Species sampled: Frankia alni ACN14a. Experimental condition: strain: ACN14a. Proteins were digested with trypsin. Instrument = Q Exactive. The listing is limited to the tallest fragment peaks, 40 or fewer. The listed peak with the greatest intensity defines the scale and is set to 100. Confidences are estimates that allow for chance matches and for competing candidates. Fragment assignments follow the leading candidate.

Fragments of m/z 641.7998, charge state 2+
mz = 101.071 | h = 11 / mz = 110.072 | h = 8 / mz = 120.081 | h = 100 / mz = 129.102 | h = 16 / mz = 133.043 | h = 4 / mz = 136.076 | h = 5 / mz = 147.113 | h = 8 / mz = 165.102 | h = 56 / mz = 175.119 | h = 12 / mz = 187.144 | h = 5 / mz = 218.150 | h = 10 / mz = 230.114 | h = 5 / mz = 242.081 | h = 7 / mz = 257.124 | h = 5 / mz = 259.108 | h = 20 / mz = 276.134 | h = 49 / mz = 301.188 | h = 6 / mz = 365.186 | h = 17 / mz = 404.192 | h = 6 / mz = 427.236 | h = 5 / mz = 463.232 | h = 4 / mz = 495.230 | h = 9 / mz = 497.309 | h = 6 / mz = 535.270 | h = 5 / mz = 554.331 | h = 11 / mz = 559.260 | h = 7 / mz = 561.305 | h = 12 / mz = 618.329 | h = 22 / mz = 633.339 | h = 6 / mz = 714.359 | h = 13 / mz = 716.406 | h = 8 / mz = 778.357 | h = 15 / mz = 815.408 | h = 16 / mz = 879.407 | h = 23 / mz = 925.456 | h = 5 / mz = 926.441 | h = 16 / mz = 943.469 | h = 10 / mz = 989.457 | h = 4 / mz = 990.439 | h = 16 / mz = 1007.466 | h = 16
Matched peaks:
101.071: immonium Q
120.081: immonium F
129.102: y1-18
133.043: immonium C(cam)
147.113: y1
218.150: y2
230.114: QT internal
257.124: QQ internal
259.108: b2-17
276.134: b2
301.188: y3-64
365.186: y3
404.192: b3
495.230: y9-18^2
497.309: y5-64
554.331: y6-64
559.260: y10-18^2
561.305: y5
618.329: y6
714.359: y7-64
778.357: y7
815.408: y8-64
879.407: y8
943.469: y9-64
989.457: y9-18
990.439: y9-17
1007.466: y9
Best candidate: FQQTC[Carbamidomethyl]GPVM[Oxidation]AK
ID confidence: very high, 99%
Competing matches: none in contention
Chemical formula: C54H87N15O17S2
Precursor error: +0.4 ppm
Measured neutral mass: 1281.585 Da
Order not fixed by the main ion series: F1-Q2, P7-V8